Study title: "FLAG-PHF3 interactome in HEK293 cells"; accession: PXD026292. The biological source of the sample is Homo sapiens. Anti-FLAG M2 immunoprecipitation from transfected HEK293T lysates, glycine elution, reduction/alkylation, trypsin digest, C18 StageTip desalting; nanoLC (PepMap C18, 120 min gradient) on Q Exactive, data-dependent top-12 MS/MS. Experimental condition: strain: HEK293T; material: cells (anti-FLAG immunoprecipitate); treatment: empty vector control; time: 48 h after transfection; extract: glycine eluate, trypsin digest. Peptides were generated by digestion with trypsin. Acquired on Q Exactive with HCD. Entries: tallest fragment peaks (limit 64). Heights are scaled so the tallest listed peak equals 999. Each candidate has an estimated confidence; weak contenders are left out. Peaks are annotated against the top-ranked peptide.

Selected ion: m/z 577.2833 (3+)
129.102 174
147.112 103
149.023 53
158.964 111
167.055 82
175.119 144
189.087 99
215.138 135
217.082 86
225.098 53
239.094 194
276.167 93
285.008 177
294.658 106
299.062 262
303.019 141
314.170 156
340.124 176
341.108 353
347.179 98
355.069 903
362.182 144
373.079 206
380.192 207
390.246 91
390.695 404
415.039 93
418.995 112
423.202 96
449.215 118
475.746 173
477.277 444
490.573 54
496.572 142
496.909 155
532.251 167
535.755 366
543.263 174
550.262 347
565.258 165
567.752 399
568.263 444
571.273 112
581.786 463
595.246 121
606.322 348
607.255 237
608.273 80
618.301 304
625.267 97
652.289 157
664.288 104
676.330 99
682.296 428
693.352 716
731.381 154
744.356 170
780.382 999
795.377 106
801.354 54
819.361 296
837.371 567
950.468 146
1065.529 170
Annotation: 147.11 y1; 390.25 y3; 477.28 y4; 606.32 y5; 693.35 y6; 347.18 y6^2+; 780.38 y7; 390.70 y7^2+; 475.75 y9^2+; 581.79 y11^2+; 744.36 y14^2+; 496.57 y14^3+; 380.19 b3; 837.37 b8; 129.10 y1-18; 294.66 y5-18^2+; 676.33 y6-17; 362.18 b3-18; 449.22 b4-18; 550.26 b5-18; 819.36 b8-18; 215.14 a2; 571.27 precursor-18^3+; 189.09 internal ST; 217.08 internal SE; 225.10 internal HS; 496.91 y14^3+ isotope
Call: ELHSTPN[+0.9840]GLSSESSRK [98%]
Molecular formula: C70H116N22O29
Theoretical neutral mass: 1728.8279 Da
Error: +0.1 ppm
Intensity explained: 48%
Neutral mass: 1728.828 Da
Residues whose order the peaks leave open: E1-L2, S4-T5, P6-N7, S14-R15